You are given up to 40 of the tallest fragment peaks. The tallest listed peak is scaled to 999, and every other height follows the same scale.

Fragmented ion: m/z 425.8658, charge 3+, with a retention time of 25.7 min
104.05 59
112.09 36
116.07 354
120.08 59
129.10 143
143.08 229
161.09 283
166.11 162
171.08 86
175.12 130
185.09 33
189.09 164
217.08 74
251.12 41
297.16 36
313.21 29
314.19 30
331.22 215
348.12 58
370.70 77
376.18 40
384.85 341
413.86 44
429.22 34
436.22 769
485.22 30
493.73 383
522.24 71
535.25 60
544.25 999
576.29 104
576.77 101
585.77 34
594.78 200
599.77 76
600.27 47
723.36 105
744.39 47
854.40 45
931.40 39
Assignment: STTDMFFDRR
Match probability: 0.99
Other possibilities: n/a
Mods: none
Molecular formula: C54H82N16O18S
Precursor mass error: +3.3 ppm
Explained intensity: 73%
Species: Cellulophaga lytica
Neutral mass: 1274.576 Da
Order taken from the database: F7-D8
Assigned peaks: 175.12 [y1+]; 331.22 [y2+]; 166.11 [y2++]; 297.16 [y4++]; 370.70 [y5++]; 436.22 [y6++]; 493.73 [y7++]; 544.25 [y8++]; 594.78 [y9++]; 189.09 [b2+]; 313.21 [y2-H2O+]; 314.19 [y2-NH3+]; 429.22 [y3-NH3+]; 576.29 [y4-NH3+]; 723.36 [y5-NH3+]; 854.40 [y6-NH3+]; 485.22 [y7-NH3++]; 535.25 [y8-H2O++]; 585.77 [y9-H2O++]; 171.08 [b2-H2O+]; 161.09 [a2+]; 217.08 [int TD]; 348.12 [int TDM]; 104.05 [immonium M]; 112.09 [immonium R-NH3]; 120.08 [immonium F]

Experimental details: Species listed for the study: Cellulophaga lytica and Pseudosulfitobacter pseudonitzschiae. Conditions of this sample: material: cells from agar colonies; medium: RMAR agar (1.2% agar). Cleaved with trypsin. Fragmentation was carried out by HCD, with Orbitrap Exploris 480 as the instrument.